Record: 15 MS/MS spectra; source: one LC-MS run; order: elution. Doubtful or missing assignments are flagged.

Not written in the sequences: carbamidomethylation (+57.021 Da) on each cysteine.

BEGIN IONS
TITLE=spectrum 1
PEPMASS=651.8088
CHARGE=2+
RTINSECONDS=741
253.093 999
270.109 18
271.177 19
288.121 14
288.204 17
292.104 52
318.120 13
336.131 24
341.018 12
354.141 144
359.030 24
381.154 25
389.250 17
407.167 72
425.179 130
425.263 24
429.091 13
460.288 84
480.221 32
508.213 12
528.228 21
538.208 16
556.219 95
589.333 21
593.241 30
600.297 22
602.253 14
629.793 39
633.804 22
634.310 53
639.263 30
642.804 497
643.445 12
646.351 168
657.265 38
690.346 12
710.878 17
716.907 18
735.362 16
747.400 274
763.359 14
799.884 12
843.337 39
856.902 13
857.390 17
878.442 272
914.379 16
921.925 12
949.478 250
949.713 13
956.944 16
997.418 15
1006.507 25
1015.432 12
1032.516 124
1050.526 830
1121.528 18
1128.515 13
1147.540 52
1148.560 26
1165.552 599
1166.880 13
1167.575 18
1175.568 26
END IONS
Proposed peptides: {"HDTAMTGEATLR": "high"}
Mods: none | Backbone bonds with an ion: 11 of 11 | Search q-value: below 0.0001
Identified fragments: b2 (253.093), DTA-H2O internal (270.109), y2-NH3 (271.177), DTA internal (288.121), y2 (288.204), b3-H2O (336.131), b3 (354.141), y3 (389.250), b4-H2O (407.167), b4 (425.179), y4 (460.288), b10++ (508.213), a5 (528.228), b5-H2O (538.208), b5 (556.219), y5 (589.333), b6-H2O (639.263), precursor-H2O++ (642.804), y6 (646.351), b6 (657.265), y7 (747.400), b8 (843.337), y8 (878.442), b9 (914.379), y9 (949.478), b10-H2O (997.418), y10-H2O (1032.516), y10 (1050.526), b11 (1128.515), y11-H2O (1147.540), y11 (1165.552)

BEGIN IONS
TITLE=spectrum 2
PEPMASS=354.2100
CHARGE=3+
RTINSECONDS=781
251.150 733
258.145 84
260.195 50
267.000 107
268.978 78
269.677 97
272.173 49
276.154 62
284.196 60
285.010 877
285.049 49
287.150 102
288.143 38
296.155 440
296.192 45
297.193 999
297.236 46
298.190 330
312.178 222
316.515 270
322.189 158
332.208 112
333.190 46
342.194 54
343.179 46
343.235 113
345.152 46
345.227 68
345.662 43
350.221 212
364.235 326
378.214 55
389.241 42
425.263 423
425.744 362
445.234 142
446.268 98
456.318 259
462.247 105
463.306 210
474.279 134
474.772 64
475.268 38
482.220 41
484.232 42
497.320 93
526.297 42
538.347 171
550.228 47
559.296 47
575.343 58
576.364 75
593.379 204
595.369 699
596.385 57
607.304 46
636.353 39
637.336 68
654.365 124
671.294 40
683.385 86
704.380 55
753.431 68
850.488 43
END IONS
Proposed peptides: {"LPPVQHIEK": "fairly high"}
Mods: none | Backbone bonds with an ion: 7 of 8 | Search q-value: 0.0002
Identified fragments: y2-H2O (258.145), y2 (276.154), y8+++ (316.515), y3 (389.241), y7++ (425.744), y8++ (474.279), y4 (526.297), y5-H2O (636.353), y5-NH3 (637.336), y5 (654.365), y6 (753.431), y7 (850.488)

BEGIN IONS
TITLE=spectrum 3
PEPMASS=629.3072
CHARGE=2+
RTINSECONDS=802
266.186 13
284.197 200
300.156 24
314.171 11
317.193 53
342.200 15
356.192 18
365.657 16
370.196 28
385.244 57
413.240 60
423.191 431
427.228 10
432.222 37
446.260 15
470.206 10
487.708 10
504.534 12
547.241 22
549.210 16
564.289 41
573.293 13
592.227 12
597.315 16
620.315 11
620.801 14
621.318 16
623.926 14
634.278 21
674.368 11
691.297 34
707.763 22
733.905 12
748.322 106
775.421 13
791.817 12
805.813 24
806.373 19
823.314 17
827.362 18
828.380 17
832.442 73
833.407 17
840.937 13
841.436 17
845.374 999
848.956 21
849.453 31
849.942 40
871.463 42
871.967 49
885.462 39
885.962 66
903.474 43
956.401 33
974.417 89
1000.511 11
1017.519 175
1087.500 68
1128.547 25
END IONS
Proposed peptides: {"AVLEPGGSDDAAR": "high"}
Mods: none | Backbone bonds with an ion: 9 of 12 | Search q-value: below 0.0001
Identified fragments: b3-H2O (266.186), b3 (284.197), y3 (317.193), VLE internal (342.200), y8-H2O++ (365.657), a4 (385.244), b4 (413.240), y9++ (423.191), y4 (432.222), y10++ (487.708), y5 (547.241), y6 (634.278), y7 (691.297), y8 (748.322), y9-H2O (827.362), y9 (845.374), y10-H2O (956.401), y10 (974.417), y11 (1087.500)

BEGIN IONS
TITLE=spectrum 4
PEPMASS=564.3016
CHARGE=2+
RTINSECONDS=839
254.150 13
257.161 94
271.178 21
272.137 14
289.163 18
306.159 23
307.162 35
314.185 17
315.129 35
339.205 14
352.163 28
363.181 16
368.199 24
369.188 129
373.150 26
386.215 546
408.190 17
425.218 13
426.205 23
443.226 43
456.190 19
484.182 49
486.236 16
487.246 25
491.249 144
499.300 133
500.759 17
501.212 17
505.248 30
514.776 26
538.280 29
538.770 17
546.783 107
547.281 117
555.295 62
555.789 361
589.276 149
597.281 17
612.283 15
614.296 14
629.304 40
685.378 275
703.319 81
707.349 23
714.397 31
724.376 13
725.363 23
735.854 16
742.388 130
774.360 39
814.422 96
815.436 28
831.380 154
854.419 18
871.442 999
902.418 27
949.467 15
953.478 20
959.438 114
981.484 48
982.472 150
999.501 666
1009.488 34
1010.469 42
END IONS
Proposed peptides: {"KQGEWIPNR": "high"}
Mods: none | Backbone bonds with an ion: 8 of 8 | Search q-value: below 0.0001
Identified fragments: b2 (257.161), y2-NH3 (272.137), y2 (289.163), b3 (314.185), QGE internal (315.129), b6-NH3++ (363.181), y3-NH3 (369.188), GEW internal (373.150), y3 (386.215), b4-H2O (425.218), b4 (443.226), GEWI internal (486.236), y8-H2O++ (491.249), y4 (499.300), QGEW internal (501.212), precursor-H2O++ (555.295), precursor-NH3++ (555.789), b5-NH3 (612.283), b5 (629.304), y5 (685.378), a6 (714.397), b6-H2O (724.376), b6-NH3 (725.363), b6 (742.388), y6 (814.422), y7-NH3 (854.419), y7 (871.442), b8 (953.478), y8-H2O (981.484), y8-NH3 (982.472), y8 (999.501)
Probably co-isolated: GLGAGANPEMGR (2+, m/z 565.27): y5 (589.276), y6 (703.319), y7 (774.360), y8 (831.380), y9 (902.418), y10 (959.438)

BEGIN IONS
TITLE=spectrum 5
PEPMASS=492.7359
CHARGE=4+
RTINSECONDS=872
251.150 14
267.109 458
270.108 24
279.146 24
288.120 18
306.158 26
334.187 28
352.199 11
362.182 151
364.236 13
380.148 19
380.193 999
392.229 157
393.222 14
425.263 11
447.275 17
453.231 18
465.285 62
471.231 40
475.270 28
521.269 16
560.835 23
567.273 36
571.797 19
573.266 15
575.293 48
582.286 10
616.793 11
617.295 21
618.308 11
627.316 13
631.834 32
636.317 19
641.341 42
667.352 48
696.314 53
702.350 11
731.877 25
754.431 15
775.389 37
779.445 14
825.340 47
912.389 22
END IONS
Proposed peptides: {"GMETSEALSEHIRDHAGK": "fairly high"}
Mods: none | Backbone bonds with an ion: 5 of 17 | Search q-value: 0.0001
Identified fragments: y10++ (575.293), y11++ (631.834), y12++ (667.352), y13++ (731.877), y14++ (775.389)

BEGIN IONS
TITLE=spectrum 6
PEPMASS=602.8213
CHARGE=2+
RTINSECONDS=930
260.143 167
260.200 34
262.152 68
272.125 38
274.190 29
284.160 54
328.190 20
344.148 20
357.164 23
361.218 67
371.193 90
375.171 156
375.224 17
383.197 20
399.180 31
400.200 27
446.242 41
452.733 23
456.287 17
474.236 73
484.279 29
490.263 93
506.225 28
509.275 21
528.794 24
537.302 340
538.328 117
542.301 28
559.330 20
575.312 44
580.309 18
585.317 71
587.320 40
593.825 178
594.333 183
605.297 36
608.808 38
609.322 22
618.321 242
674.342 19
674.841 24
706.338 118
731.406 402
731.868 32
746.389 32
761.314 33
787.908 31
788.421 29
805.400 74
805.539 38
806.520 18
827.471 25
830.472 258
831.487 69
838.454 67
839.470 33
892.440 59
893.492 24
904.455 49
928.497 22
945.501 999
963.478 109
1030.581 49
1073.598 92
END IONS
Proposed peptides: {"MKDVLQESVR": "high"}
Mods: none | Backbone bonds with an ion: 8 of 9 | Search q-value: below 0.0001
Identified fragments: b2 (260.143), y2 (274.190), b3-H2O (357.164), y3 (361.218), LQE internal (371.193), b3 (375.171), a4 (446.242), b4 (474.236), y4 (490.263), y9-NH3++ (528.794), y9++ (537.302), a5 (559.330), b5 (587.320), y5 (618.321), y6 (731.406), y7 (830.472), y8 (945.501), y9 (1073.598)

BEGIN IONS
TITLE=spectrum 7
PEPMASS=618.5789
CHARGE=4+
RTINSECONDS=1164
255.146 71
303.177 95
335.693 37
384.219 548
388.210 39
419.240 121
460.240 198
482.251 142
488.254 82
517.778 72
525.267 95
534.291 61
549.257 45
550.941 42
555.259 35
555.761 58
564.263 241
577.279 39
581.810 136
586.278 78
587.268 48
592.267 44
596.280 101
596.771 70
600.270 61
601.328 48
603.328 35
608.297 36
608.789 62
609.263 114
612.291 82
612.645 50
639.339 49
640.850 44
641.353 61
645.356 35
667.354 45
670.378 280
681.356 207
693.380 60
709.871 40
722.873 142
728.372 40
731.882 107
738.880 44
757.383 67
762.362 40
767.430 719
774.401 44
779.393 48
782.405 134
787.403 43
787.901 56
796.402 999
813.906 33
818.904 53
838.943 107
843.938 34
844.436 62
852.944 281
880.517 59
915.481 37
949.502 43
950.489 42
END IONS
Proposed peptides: {"DRVNRPAPQQAQTELPPLPESK": "fairly high"}
Mods: none | Backbone bonds with an ion: 9 of 21 | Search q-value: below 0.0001
Identified fragments: y6++ (335.693), y7++ (384.219), b10+++ (388.210), y4 (460.240), b13+++ (488.254), b9++ (517.778), PPLPE internal (534.291), b10++ (581.810), b5 (641.353), y6 (670.378), b12++ (681.356), b13-H2O++ (722.873), b13++ (731.882), y7 (767.430), y14-H2O++ (774.401), b14-H2O++ (787.403), b14-H2O++ M+1 (787.901), b14++ (796.402), b15-H2O++ (843.938), b15-NH3++ (844.436), b15++ (852.944), y8 (880.517)

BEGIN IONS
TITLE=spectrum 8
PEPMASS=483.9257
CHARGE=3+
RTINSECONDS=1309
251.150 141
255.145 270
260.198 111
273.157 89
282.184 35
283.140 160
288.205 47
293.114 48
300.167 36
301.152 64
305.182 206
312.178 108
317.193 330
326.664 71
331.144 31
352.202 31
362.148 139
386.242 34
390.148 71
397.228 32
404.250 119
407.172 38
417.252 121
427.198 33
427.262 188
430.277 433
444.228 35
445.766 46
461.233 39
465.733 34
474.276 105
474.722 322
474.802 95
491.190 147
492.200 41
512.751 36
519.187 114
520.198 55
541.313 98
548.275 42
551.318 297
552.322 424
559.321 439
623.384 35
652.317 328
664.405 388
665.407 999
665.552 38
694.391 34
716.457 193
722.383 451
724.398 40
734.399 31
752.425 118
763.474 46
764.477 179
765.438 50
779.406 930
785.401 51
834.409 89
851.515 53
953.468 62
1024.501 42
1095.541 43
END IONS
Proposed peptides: {"ALAVAAGMLPQDHR": "fairly high"}
Mods: none | Backbone bonds with an ion: 6 of 13 | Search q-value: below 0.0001
Identified fragments: y2 (312.178), y5++ (326.664), y3 (427.198), y9++ (512.751), y10++ (548.275), y5 (652.317), y8 (953.468), y9 (1024.501), y10 (1095.541)
Probably co-isolated: GGSVLFVGTK (2+, m/z 482.78): b4 (301.152), y3 (305.182), y4 (404.250), y5 (551.318), y6 (664.405), y7 (763.474)

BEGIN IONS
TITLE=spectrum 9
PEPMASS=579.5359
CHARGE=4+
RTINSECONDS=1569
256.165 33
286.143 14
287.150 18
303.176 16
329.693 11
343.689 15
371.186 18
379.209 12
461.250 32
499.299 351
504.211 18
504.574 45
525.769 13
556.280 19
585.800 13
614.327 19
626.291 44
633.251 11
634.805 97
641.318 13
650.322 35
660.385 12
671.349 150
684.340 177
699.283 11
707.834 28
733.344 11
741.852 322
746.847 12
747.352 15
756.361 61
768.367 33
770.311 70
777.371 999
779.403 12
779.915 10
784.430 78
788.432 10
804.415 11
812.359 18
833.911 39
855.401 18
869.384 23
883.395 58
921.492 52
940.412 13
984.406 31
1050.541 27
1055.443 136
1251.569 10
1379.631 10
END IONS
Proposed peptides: {"YKIEVGNPDEEAYREIFSR": "low"}
Identified fragments: y12+++ (504.574), y9++ (585.800), y10-H2O++ (641.318), y10++ (650.322), y11++ (707.834), y12-H2O++ (747.352), y12++ (756.361)

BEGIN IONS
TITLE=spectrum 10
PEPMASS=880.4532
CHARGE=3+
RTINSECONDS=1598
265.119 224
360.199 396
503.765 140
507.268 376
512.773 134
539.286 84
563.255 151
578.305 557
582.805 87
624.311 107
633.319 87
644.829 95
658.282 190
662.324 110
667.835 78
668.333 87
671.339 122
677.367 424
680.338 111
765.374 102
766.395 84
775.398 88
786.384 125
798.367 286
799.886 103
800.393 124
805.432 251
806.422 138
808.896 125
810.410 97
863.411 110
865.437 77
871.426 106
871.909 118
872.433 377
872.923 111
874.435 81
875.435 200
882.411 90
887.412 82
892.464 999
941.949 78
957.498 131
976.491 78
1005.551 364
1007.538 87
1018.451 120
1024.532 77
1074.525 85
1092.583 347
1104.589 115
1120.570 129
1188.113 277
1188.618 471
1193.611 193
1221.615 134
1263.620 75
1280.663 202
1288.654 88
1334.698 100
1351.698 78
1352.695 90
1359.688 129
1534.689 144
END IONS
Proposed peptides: {"YTPASRPVSDLTASTSISQVAFGQR": "high"}
Mods: none | Backbone bonds with an ion: 13 of 24 | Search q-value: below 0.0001
Identified fragments: b2 (265.119), y3 (360.199), y4 (507.268), y5 (578.305), b12++ (644.829), y13-NH3++ (667.835), y13-NH3++ M+1 (668.333), b13-H2O++ (671.339), y6 (677.367), b13++ (680.338), b15-H2O++ (765.374), y7 (805.432), b16-H2O++ (808.896), b17-H2O++ (865.437), b17++ (874.435), y8-NH3 (875.435), y8 (892.464), y9 (1005.551), b10 (1074.525), y10 (1092.583), y23++ (1188.113), y23++ M+1 (1188.618), y11 (1193.611), y12-NH3 (1263.620), y12 (1280.663), b12 (1288.654), y13 (1351.698), y13 M+1 (1352.695), b13 (1359.688)

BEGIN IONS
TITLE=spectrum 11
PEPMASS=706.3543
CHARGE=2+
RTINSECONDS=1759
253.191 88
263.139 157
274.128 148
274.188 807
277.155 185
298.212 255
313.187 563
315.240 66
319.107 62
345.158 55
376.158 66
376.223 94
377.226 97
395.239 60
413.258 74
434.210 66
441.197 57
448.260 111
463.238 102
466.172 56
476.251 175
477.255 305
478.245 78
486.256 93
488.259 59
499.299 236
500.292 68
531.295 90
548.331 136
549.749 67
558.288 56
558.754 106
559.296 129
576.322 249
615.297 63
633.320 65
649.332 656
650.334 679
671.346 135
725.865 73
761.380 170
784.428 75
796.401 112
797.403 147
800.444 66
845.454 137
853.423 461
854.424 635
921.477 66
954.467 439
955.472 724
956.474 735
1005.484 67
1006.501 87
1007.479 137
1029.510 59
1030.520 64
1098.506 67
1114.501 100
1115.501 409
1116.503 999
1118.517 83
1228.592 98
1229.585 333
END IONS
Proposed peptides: {"ALLCTGFPYDVR": "high"}
Mods: only the fixed ones | Backbone bonds with an ion: 6 of 11 | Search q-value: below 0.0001
Identified fragments: y2 (274.188), b3 (298.212), CTG internal (319.107), LLCT internal (488.259), a5 (531.295), b5 (559.296), y5 (649.332), y6 (796.401), y7 (853.423), y8 (954.467), b9-H2O (1005.484), y9 (1114.501)

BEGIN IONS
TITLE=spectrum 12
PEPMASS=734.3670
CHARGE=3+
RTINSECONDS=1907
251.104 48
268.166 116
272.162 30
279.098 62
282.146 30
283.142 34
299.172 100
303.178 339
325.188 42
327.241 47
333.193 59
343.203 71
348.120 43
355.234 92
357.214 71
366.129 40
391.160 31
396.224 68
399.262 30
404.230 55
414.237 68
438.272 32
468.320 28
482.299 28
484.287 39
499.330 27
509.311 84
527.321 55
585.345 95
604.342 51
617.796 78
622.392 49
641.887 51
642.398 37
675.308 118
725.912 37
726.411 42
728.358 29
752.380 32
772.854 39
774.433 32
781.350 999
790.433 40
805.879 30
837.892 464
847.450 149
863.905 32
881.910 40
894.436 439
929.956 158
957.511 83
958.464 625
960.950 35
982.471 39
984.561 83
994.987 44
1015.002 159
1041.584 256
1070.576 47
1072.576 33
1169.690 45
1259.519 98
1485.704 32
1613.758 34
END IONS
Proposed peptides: {"ATLGALLPDDLAESMERDQR": "fairly high"}
Mods: none | Backbone bonds with an ion: 9 of 19 | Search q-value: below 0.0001
Identified fragments: b3-H2O (268.166), TLG internal (272.162), y2 (303.178), b4-H2O (325.188), b4 (343.203), ESM internal (348.120), LGAL internal (355.234), b5-H2O (396.224), b5 (414.237), b6-H2O (509.311), b6 (527.321), y10++ (617.796), b7-H2O (622.392), y11++ (675.308), precursor-H2O+++ (728.358), y13++ (781.350), y14++ (837.892), y15++ (894.436), y16++ (929.956), y17++ (958.464), y18++ (1015.002)

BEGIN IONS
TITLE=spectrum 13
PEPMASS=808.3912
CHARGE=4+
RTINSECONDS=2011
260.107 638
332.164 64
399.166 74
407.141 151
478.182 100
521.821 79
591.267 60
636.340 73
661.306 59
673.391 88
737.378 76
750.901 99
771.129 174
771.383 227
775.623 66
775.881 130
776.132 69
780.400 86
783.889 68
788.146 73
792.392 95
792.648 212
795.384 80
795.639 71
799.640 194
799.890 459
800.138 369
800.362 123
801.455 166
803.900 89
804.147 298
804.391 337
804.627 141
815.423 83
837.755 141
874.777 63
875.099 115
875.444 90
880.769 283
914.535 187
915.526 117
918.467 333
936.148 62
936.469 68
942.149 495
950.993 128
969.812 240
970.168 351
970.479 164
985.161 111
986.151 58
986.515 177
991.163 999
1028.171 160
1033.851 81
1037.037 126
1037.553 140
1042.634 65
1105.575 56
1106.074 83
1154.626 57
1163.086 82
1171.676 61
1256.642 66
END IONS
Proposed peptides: {"MQM[Oxidation]ALESVDHTAASIEEEAEKIQANELVK": "fairly high"}
Mods: oxidation on M3 | Backbone bonds with an ion: 18 of 28 | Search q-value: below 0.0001
Identified fragments: b2 (260.107), M[Oxidation]AL internal (332.164), b3 (407.141), b4 (478.182), y9++ (521.821), b5 (591.267), y6 (673.391), y20+++ (737.378), y13++ (750.901), precursor-CH4SO++++ (792.392), precursor-CH4SO++++ M+1 (792.648), y7 (801.455), precursor-H2O++++ (803.900), precursor-NH3++++ (804.147), precursor-NH3++++ M+1 (804.391), y14++ (815.423), y23+++ (837.755), y24+++ (880.769), y8 (914.535), y25+++ (918.467), y26+++ (942.149), y17++ (950.993), y18++ (986.515), y27+++ (991.163), y28+++ (1033.851), y19++ (1037.037), y9 (1042.634), y20++ (1105.575), y20++ M+1 (1106.074), y10-NH3 (1154.626), y21++ (1163.086), y10 (1171.676)

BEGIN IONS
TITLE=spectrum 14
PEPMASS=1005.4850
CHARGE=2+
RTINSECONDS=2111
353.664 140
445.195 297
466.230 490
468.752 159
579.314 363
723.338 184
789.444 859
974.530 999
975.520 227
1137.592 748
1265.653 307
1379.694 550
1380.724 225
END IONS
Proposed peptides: {"DITDWNQYGGAPILGFDK": "fairly high"}
Mods: none | Backbone bonds with an ion: 8 of 17 | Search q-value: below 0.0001
Identified fragments: b4 (445.195), y4 (466.230), y5 (579.314), y7 (789.444), y10 (974.530), y11 (1137.592), y12 (1265.653), y13 (1379.694)

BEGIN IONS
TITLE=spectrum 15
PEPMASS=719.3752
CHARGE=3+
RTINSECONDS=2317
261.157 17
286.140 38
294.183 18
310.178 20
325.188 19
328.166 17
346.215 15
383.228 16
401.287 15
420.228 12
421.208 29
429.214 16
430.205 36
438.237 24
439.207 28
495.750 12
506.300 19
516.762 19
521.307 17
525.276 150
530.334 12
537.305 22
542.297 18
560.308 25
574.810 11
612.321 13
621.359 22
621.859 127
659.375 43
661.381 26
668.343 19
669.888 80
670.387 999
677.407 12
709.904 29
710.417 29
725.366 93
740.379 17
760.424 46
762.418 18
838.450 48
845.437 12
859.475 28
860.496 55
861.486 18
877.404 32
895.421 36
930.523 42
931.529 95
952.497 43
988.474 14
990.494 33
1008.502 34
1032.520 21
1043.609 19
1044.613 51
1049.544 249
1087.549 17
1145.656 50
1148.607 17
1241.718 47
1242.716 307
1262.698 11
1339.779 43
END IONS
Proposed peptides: {"VADYPFTTLVPNLGMVQYK": "high"}
Mods: none | Backbone bonds with an ion: 11 of 18 | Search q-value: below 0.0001
Identified fragments: b3 (286.140), y2 (310.178), PNL internal (325.188), y3-NH3 (421.208), y3 (438.237), y9-NH3++ (516.762), y9++ (525.276), y4 (537.305), PFTTL internal (560.308), y10++ (574.810), PNLGMV internal (612.321), PFTTLV internal (659.375), y5 (668.343), y6 (725.366), y7 (838.450), b8-H2O (877.404), b8 (895.421), y8 (952.497), b9-H2O (990.494), b9 (1008.502), y9-NH3 (1032.520), y9 (1049.544), y10 (1148.607)

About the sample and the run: Sample species: Myxococcus xanthus DK 1622. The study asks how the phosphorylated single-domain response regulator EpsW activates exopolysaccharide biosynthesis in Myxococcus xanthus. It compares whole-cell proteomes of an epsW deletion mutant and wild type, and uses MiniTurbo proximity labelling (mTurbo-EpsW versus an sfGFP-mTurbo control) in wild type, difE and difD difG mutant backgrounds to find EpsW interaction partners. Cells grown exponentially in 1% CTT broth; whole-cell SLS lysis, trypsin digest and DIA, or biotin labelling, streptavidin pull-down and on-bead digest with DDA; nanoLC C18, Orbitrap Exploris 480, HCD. The sample: strain: DK1622 background; material: cells. Protein cleavage by trypsin. The instrument was Orbitrap Exploris 480, and the fragmentation method was HCD.